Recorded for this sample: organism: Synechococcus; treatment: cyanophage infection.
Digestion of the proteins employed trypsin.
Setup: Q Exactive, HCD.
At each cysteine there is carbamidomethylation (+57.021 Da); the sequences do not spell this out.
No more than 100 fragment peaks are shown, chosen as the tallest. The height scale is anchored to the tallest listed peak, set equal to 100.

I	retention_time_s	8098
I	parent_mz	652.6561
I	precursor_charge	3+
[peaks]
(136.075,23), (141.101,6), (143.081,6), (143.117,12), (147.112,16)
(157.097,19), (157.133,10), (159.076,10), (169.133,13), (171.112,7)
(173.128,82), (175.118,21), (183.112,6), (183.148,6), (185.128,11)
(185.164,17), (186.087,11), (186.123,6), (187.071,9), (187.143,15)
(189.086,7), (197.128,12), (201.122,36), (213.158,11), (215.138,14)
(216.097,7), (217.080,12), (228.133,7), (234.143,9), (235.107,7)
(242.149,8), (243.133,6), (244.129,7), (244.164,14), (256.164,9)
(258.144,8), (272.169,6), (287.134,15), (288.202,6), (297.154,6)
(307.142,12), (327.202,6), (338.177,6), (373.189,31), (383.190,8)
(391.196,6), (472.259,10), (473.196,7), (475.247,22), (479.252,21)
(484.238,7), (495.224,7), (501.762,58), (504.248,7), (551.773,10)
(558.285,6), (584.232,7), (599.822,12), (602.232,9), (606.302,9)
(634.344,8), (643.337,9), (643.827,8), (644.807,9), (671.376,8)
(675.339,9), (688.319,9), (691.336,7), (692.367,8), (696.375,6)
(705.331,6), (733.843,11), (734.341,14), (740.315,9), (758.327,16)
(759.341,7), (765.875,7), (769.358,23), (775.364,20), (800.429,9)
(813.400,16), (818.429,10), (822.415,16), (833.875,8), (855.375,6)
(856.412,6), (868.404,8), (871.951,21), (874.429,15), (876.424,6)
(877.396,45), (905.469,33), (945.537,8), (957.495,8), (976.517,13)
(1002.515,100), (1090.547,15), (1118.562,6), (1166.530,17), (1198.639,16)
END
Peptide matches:
  GVTGQADEPVPGK[+114.0317]WICK (90%)
Modifications: glutarylation on K13
Elemental formula: C86H134N22O28S
Precursor mass error: +0.3 ppm
Share of listed intensity explained: 25%
Precursor neutral mass: 1954.946 Da
What each peak is: 147.11 y1, 157.10 b2, 258.14 b3, 287.13 int TGQ, 297.15 b4-H2O, 307.14 y2, 501.76 y7++, 599.82 y9++, 606.30 y4, 696.38 int PGK[+114.0317]WI, 740.32 b8-H2O, 758.33 b8, 855.38 b9, 905.47 y6, 1002.52 y7, 1198.64 y9